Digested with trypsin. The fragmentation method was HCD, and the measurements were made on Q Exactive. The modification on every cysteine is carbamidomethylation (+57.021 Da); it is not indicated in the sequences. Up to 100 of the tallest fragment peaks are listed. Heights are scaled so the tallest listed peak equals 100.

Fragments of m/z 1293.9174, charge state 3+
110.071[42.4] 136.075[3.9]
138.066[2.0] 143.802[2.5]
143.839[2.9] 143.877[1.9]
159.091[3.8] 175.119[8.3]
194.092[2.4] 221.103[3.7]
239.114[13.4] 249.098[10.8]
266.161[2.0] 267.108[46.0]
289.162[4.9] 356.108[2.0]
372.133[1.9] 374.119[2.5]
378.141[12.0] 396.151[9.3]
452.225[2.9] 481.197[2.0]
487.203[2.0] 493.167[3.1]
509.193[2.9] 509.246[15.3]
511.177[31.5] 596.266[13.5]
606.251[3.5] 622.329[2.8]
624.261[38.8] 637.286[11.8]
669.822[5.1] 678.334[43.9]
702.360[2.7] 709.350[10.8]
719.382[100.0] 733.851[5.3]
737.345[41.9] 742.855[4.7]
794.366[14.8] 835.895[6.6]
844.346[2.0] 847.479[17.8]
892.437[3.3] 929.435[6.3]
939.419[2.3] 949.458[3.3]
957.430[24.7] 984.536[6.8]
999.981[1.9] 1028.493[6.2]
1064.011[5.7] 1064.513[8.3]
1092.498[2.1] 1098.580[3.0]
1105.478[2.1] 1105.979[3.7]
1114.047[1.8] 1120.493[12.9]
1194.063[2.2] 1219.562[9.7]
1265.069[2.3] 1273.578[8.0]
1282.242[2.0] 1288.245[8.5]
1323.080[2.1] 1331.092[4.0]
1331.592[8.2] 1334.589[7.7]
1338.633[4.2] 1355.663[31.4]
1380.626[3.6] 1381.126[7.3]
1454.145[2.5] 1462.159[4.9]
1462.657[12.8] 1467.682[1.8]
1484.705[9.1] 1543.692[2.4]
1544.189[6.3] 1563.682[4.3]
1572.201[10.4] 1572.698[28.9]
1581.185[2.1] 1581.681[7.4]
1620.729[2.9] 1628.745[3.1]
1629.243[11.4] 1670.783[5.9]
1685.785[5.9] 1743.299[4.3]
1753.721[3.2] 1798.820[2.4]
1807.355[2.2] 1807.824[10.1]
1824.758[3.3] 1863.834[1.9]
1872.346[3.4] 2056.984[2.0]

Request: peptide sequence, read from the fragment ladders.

The neutral mass of the precursor (m/z 1293.9174, 3+) is 3878.730 Da.

y series from the C-terminal end, starting value H2O + H+ (19.018):
y1 175.119: +156.101 = R
y2 289.162: +114.043 = N
y3 452.225: +163.063 = Y
y4 509.246: +57.021 = G
y5 622.329: +113.083 = L/I
y6 719.382: +97.053 = P
y7 847.479: +128.097 = K
y8 984.536: +137.057 = H
y9 1098.580: +114.044 = N
y11 1355.663: +257.083 = perhaps C(+57.02) + P, or E + Q (order unknown)
y12 1484.705: +129.042 = E
y13 1670.783: +186.078 = W
Subtract the last y ion from the whole peptide (MH+): 2208.95 = a gap (residues unknown)

Beginning at a proton (1.007), read the b ions from the N-terminus:
b2 267.108: +266.101 = perhaps E + H (order unknown)
b3 396.151: +129.043 = E
b4 511.177: +115.026 = D
b5 624.261: +113.084 = L/I
b6 737.345: +113.084 = L/I
b7 794.366: +57.021 = G
b8 957.430: +163.064 = Y
b9 1120.493: +163.063 = Y
b10 1219.562: +99.069 = V
b11 1334.589: +115.027 = D
b ion 1753.721: +419.132 = a gap (residues unknown)
b ion 1824.758: +71.037 = A

Joining the ladders at b 1824.758 and y 1670.783: 385.20 = a gap (residues unknown)

So far the sequence reads <gap 266.101>EDLLGYYVD<gap 419.132>A<gap 385.20>WE<gap 257.083>NHKPLGYNR, with masses in place of the unread parts. Mass does not tell L from I, so L stands for either.

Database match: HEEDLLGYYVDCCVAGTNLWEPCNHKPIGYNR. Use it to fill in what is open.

- HE: calculated 266.102, observed 266.101
- C[+57.0215]C[+57.0215]V: calculated 419.130, observed 419.132
- GTNL: calculated 385.196, observed 385.20
- PC[+57.0215]: calculated 257.083, observed 257.083
The whole peptide comes to 3878.724 Da, against 3878.730 measured.

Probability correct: 99%
Explained peaks: imm H 110.07, imm Y 136.08, imm W 159.09, y1 175.12, a2 239.11, b2-H2O 249.10, internal-HK 266.16, b2 267.11, y2 289.16, internal-EED-H2O 356.11, internal-PCN 372.13, internal-EED 374.12, b3-H2O 378.14, b3 396.15, y3 452.23, internal-EEDL 487.20, b4-H2O 493.17, internal-PCNH 509.19, y4 509.25, b4 511.18, a5 596.27, b5-H2O 606.25, y5 622.33, b5 624.26, internal-PCNHK 637.29, y11-NH3++ 669.82, y11++ 678.33, y6-NH3 702.36, a6 709.35, y6 719.38, y12-H2O++ 733.85, b6 737.35, y12++ 742.86, b7 794.37, y13++ 835.90, y7 847.48, y14++ 892.44, a8 929.44, b8-H2O 939.42, y15++ 949.46, b8 957.43, y8 984.54, y16++ 999.98, y17++ 1028.49, y18++ 1064.01, y18++ 13C 1064.51, a9 1092.50, y9 1098.58, b19++ 1105.48, b19++ 13C 1105.98, b9 1120.49, b10 1219.56, y21-NH3++ 1265.07, y21++ 1273.58, precursor-NH3+++ 1288.25, y22++ 1331.09, y22++ 13C 1331.59, b11 1334.59, y11-NH3 1338.63, y11 1355.66, y23++ 1380.63, y23++ 13C 1381.13, y24++ 1462.16, y24++ 13C 1462.66, y12-NH3 1467.68, y12 1484.71, y25++ 1543.69, y25++ 13C 1544.19, y26-NH3++ 1563.68, y26++ 1572.20, y26++ 13C 1572.70, b26++ 1581.19, b26++ 13C 1581.68, y27++ 1628.75, y27++ 13C 1629.24, y13 1670.78, b14 1753.72, b15 1824.76